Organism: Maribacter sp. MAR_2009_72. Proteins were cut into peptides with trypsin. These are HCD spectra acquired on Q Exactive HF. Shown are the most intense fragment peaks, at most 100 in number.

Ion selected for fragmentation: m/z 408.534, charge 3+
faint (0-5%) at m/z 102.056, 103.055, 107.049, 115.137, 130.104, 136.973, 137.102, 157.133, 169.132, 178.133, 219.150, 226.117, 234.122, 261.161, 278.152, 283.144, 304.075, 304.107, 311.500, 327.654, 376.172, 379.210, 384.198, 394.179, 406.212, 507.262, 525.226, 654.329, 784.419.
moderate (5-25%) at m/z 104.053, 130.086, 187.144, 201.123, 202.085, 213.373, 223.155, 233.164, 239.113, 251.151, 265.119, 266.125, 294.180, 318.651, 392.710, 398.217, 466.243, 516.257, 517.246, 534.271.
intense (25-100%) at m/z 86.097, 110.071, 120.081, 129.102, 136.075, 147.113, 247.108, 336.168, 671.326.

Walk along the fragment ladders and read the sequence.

A precursor at m/z 408.534 with charge 3+ means a neutral mass of 1222.580 Da.

Reading the y ions from the C-terminus, with water plus a proton (19.018) as the start:
y1 147.113: +128.095 = K
y2 278.152: +131.039 = M
y3 406.212: +128.060 = Q
y4 534.271: +128.059 = Q
y5 671.326: +137.055 = H
y6 784.419: +113.093 = L/I
How far from the last y ion to MH+? 439.17 = a gap (residues unknown)

Result: <439.17>LHQQMK, incomplete where a mass is shown. L = Leu or Ile.

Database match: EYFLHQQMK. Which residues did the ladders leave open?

439.17: EYF, 439.174 by calculation
Calculated mass 1222.580 Da; observed 1222.580 Da.

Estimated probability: 0.99
Assigned peaks: {"imm L/I": 86.10, "a1": 102.06, "imm M": 104.05, "imm H": 110.07, "imm F": 120.08, "y1-H2O": 129.10, "y1-NH3": 130.09, "y1-H2O isotope": 130.10, "imm Y": 136.08, "y1": 147.11, "internal LH-CO": 223.16, "internal FL-CO": 233.16, "internal LH": 251.15, "internal FL": 261.16, "a2": 265.12, "internal HQ": 266.13, "y2": 278.15, "y5-NH3++": 327.65, "y5++": 336.17, "internal LHQ": 379.21, "y6-NH3++": 384.20, "y6++": 392.71, "internal FLH": 398.22, "y3": 406.21, "y7++": 466.24, "y4-H2O": 516.26, "y4-NH3": 517.25, "internal HQQM": 525.23, "y4": 534.27, "y5": 671.33, "y6": 784.42}